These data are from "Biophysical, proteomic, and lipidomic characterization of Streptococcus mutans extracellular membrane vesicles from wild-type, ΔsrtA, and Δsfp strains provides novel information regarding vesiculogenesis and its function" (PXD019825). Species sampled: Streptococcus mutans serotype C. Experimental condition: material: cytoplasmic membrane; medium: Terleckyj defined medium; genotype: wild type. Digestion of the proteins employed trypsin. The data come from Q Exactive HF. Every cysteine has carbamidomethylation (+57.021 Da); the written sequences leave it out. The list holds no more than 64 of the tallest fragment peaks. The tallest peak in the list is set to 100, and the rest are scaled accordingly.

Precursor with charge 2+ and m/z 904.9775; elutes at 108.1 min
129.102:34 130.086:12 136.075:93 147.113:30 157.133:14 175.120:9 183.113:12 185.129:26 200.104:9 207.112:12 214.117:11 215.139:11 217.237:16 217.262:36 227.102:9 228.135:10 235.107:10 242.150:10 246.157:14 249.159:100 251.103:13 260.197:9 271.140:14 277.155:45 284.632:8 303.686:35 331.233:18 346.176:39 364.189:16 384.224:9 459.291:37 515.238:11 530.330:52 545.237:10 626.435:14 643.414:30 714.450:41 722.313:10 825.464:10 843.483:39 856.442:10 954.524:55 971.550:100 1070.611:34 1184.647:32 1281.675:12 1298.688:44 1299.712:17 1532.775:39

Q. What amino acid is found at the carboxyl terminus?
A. Lysine, symbol K.

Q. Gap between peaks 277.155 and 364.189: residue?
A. It works out to 87.034, which fits serine (S) (residue mass 87.032).

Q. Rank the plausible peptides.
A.
1. IYSFNNVQEALAQAIK (near certain)

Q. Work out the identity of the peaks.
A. 129.102 y(1)-H2O; 130.086 y(1)-NH3; 136.075 immonium Y; 147.113 y(1); 157.133 int. AL-CO; 185.129 int. AL; 200.104 int. AQ; 207.112 int. SF-CO; 214.117 int. NV; 228.135 int. VQ; 235.107 int. SF; 249.159 a(2); 251.103 int. YS; 260.197 y(2); 271.140 int. AQA; 277.155 b(2); 331.233 y(3); 346.176 b(3)-H2O; 364.189 b(3); 384.224 int. ALAQ; 459.291 y(4); 530.330 y(5); 643.414 y(6); 714.450 y(7); 722.313 b(6)-NH3; 843.483 y(8); 954.524 y(9)-NH3; 971.550 y(9); 1070.611 y(10); 1281.675 y(12)-NH3

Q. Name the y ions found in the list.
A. y1, y2, y3, y4, y5, y6, y7, y8, y9 and y10.